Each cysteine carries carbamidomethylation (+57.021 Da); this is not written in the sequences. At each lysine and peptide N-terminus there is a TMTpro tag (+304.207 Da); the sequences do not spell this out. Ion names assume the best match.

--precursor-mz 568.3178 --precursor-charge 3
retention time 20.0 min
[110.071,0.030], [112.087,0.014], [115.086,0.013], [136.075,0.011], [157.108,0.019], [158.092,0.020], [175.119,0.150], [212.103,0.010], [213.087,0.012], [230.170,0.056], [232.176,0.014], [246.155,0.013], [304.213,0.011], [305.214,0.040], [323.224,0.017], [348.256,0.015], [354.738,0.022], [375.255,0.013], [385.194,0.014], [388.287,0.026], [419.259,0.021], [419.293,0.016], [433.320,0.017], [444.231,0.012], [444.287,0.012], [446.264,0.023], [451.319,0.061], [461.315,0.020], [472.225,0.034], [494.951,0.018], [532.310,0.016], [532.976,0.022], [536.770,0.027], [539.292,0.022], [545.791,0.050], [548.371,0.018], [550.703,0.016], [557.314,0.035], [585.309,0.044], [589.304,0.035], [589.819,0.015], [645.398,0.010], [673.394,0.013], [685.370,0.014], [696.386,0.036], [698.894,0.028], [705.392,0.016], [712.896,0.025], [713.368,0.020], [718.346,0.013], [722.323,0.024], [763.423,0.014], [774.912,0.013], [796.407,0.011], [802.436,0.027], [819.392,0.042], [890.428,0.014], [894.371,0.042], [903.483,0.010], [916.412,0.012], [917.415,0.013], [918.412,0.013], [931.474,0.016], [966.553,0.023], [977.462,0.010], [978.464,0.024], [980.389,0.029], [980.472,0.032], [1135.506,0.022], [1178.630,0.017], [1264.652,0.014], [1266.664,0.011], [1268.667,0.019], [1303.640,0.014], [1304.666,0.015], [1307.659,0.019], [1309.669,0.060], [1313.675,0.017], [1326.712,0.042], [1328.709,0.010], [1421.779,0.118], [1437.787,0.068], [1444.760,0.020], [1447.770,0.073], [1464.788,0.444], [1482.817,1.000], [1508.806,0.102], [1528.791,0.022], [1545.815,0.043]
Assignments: {"175.119": "y1", "304.213": "y2 2+", "354.738": "y3 2+", "419.259": "y4 2+", "966.553": "y5", "461.315": "b1", "157.108": "y1-H2O", "158.092": "y1-NH3", "539.292": "y6-H2O 2+", "1178.630": "y7-CH4SO", "673.394": "b3-CH4SO", "802.436": "b4-CH4SO", "931.474": "b5-CH4SO", "977.462": "b5-H2O", "433.320": "a1", "112.087": "Imm-R-NH3", "305.214": "whole tag"}
Top hit: RM(ox)EEETKR 0.90
Modifications: oxidation on M2 | Explained intensity: 12% | Backbone bonds with an ion: 6 of 7 | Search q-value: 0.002 | Protein: Phosphatidylinositol transfer protein alpha isoform (Pitpna, P53810) | Position in protein: 246-253 | Order taken from the database: M2-E3

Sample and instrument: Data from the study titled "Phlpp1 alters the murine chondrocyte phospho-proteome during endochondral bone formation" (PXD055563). Sample from Mus musculus. Sample conditions: material: chondrocytes; extract: total protein (unenriched); fraction: 09. Cleaved with trypsin. Acquired on Orbitrap Fusion Lumos.